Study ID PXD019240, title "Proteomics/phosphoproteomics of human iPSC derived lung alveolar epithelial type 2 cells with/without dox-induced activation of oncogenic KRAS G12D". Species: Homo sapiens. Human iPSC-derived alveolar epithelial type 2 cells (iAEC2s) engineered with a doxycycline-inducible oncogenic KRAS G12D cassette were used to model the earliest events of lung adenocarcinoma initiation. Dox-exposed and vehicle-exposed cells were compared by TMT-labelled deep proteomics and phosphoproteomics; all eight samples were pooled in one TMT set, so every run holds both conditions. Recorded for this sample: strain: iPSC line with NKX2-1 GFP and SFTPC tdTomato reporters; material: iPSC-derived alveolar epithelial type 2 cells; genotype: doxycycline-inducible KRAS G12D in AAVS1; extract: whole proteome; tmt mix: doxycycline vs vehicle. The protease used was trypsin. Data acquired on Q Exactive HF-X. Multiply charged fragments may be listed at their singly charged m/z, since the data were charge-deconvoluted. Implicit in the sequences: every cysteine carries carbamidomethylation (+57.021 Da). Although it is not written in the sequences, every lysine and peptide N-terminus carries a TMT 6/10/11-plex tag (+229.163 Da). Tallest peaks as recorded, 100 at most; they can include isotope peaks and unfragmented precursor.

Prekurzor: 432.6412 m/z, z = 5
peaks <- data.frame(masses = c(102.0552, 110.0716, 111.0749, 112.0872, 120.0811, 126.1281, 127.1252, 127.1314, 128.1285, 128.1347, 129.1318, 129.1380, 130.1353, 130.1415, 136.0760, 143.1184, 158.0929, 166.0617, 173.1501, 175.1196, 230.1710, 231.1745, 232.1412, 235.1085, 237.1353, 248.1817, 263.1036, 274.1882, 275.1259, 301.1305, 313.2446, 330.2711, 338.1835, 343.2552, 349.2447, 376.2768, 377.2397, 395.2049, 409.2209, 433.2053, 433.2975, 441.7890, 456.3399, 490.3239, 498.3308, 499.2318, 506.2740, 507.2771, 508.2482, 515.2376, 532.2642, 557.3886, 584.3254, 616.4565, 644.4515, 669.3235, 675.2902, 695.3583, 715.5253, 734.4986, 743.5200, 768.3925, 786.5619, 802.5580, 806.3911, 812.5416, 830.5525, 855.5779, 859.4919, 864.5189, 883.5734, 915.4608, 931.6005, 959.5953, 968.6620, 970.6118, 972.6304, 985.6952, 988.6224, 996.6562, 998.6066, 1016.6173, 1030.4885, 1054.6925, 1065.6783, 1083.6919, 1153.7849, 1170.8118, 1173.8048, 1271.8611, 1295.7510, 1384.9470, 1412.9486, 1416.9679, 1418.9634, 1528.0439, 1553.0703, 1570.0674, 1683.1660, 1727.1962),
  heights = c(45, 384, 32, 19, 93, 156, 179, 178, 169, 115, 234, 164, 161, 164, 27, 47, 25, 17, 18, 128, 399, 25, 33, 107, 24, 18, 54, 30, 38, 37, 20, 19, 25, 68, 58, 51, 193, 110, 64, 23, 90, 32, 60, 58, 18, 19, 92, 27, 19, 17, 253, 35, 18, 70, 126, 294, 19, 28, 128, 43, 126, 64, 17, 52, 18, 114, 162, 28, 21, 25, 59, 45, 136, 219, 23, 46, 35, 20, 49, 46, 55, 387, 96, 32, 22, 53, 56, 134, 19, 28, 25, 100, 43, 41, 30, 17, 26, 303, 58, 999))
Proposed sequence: GKVSEGIDFVHHYGR
Confidence in the match: high
Not ruled out: none
Modifications: only the fixed ones
Formula: C92[13C]8H153N25[15N]2O26
Theoretical neutral mass: 2158.1689 Da
Error: +0.3 ppm
Share of listed intensity explained: 58%
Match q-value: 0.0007
From protein: General transcription and DNA repair factor IIH helicase subunit XPD (ERCC2, P18074)
Protein positions: 602-616
Precursor neutral mass: 2158.170 Da
Order taken from the database: G1-K2
Fragment annotation: 102.06 -> E immonium; 110.07 -> H immonium; 111.07 -> H immonium 13C; 112.09 -> R-NH3 immonium; 120.08 -> F immonium; 126.13 -> reporter; 127.13 -> reporter; 127.13 -> reporter; 128.13 -> reporter; 128.13 -> reporter; 129.13 -> reporter; 129.14 -> reporter; 130.14 -> reporter; 130.14 -> reporter; 136.08 -> Y immonium; 158.09 -> y1-NH3; 175.12 -> y1; 230.17 -> intact tag; 231.17 -> intact tag 13C; 232.14 -> y2; 395.20 -> y3; 499.23 -> int(DFVH); 515.24 -> y4-NH3; 532.26 -> y4; 616.46 -> a2; 644.45 -> b2; 669.32 -> y5; 715.53 -> a3; 743.52 -> b3; 768.39 -> y6; 802.56 -> a4; 812.54 -> b4-H2O; 830.55 -> b4; 915.46 -> y7; 931.60 -> a5; 959.60 -> b5; 988.62 -> a6; 998.61 -> b6-H2O; 1016.62 -> b6; 1030.49 -> y8